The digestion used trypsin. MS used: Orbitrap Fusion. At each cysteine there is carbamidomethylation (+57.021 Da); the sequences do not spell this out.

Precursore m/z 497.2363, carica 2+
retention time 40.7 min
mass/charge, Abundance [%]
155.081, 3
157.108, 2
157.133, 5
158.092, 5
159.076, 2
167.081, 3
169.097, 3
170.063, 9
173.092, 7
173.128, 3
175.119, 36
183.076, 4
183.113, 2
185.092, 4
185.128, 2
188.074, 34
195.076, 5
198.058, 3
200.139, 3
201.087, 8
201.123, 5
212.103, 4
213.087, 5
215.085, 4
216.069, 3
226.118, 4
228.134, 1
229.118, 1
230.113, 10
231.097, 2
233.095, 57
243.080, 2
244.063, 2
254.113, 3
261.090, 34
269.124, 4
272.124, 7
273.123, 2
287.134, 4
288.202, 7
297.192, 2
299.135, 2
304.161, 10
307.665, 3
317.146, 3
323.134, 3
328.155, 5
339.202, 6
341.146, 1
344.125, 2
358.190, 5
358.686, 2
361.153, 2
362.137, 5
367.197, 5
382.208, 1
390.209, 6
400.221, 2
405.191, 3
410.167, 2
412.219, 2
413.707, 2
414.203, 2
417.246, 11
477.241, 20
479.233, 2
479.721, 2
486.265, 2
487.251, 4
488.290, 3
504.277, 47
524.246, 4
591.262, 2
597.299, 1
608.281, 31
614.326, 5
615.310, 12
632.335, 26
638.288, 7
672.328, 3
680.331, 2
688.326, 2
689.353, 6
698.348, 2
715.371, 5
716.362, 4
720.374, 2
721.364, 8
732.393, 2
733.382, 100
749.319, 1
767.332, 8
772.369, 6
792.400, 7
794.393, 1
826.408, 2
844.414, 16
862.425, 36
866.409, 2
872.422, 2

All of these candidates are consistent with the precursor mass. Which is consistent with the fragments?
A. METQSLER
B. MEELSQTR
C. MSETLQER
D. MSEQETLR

(A)
Matched fragment ions of the b and y series: 10 for A, 5 for B, 3 for C and 3 for D.

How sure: 0.99
Fragment matches: 733.382 (y6), 233.095 (a2), 504.277 (y4), 862.425 (y7), 175.119 (y1), 261.090 (b2), 632.335 (y5), 844.414 (y7-H2O), 615.310 (y5-NH3), 417.246 (y3), 230.113 (TQ internal), 304.161 (y2), 158.092 (y1-NH3), 213.087 (ET-H2O internal), 367.197 (y6 2+), 362.137 (b3), 715.371 (y6-H2O), 614.326 (y5-H2O), 201.123 (SL internal), 358.190 (y6-H2O 2+), 287.134 (y2-NH3), 487.251 (y4-NH3), 212.103 (TQ-H2O internal), 716.362 (y6-NH3), 307.665 (y5-H2O 2+), 317.146 (TQS internal), 173.128 (SL-CO internal), 243.080 (b2-H2O), 299.135 (TQS-H2O internal), 344.125 (b3-H2O), 183.113 (SL-H2O internal), 231.097 (ET internal), 486.265 (y4-H2O), 400.221 (y3-NH3), 157.108 (y1-H2O)